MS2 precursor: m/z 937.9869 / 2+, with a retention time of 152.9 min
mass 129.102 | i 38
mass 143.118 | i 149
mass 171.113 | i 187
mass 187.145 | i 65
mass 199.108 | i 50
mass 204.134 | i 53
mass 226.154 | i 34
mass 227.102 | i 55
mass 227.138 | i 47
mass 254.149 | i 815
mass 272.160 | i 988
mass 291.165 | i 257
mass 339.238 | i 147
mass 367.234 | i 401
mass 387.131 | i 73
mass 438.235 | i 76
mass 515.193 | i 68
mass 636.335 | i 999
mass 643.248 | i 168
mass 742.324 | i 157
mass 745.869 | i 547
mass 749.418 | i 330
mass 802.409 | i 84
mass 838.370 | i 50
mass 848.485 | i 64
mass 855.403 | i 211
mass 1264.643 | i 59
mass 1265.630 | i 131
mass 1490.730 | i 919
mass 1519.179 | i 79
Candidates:
#1 GLTIPEC(cam)QQVLPTFSGK (confidence 99%)
Mods: carbamidomethylation on C7; Precursor mass error: -0.8 ppm; Explained intensity: 90%; Backbone bonds with an ion: 10 of 16; Observed mass: 1873.959 Da; Order not fixed by the main ion series: G1-L2, P5-E6, C7-Q9, P12-T13, G16-K17
Peak annotations: 129.102 is y1-H2O | 143.118 is a2 | 171.113 is b2 | 199.108 is internal PT | 204.134 is y2 | 227.102 is internal PE | 254.149 is b3-H2O | 272.160 is b3 | 291.165 is y3 | 367.234 is b4-H2O | 387.131 is internal PEC(cam) | 438.235 is y4 | 515.193 is internal PEC(cam)Q | 636.335 is y6 | 643.248 is internal PEC(cam)QQ | 742.324 is internal PEC(cam)QQV | 745.869 is y13^2 | 749.418 is y7 | 802.409 is y14^2 | 848.485 is y8 | 1264.643 is y11 | 1490.730 is y13

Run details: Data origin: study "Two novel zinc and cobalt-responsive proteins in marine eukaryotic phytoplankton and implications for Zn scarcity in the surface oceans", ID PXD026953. Proteolysis: trypsin. These spectra were measured on Q Exactive.